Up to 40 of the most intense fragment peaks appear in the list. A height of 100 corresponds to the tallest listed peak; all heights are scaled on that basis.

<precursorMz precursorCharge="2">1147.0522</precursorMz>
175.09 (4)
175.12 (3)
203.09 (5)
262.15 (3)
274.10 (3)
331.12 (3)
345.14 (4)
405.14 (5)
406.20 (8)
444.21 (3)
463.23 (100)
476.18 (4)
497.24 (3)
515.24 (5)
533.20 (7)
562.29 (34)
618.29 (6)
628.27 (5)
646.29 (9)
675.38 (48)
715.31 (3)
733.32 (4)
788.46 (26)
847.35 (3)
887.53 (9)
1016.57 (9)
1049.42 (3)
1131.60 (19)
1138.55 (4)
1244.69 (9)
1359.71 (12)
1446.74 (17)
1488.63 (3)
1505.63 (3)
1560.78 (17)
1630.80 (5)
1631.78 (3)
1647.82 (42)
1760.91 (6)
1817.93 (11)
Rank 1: AMSDAGLSNSDIDEVILVGGSSR (99%)
Error: -0.2 ppm; Share of listed intensity explained: 95%; Backbone bonds with an ion: 19 of 22; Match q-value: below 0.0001; Residues whose order the peaks leave open: A1-M2, S3-D4, G20-S21
Assignments:
175.09	a2
175.12	y1
203.09	b2
262.15	y2
274.10	SDA internal
331.12	SDAG internal
405.14	b4
406.20	y4
463.23	y5
476.18	b5
533.20	b6
562.29	y6
618.29	a7
628.27	b7-H2O
646.29	b7
675.38	y7
715.31	b8-H2O
733.32	b8
788.46	y8
847.35	b9
887.53	y9
1016.57	y10
1049.42	b11
1131.60	y11
1244.69	y12
1359.71	y13
1446.74	y14
1505.63	b15
1560.78	y15
1630.80	y16-NH3
1647.82	y16
1760.91	y17
1817.93	y18

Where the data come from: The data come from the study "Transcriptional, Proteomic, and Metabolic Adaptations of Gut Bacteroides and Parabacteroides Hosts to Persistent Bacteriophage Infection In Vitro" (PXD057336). Proteolytic enzyme: trypsin. These are HCD spectra acquired on Orbitrap Exploris 480.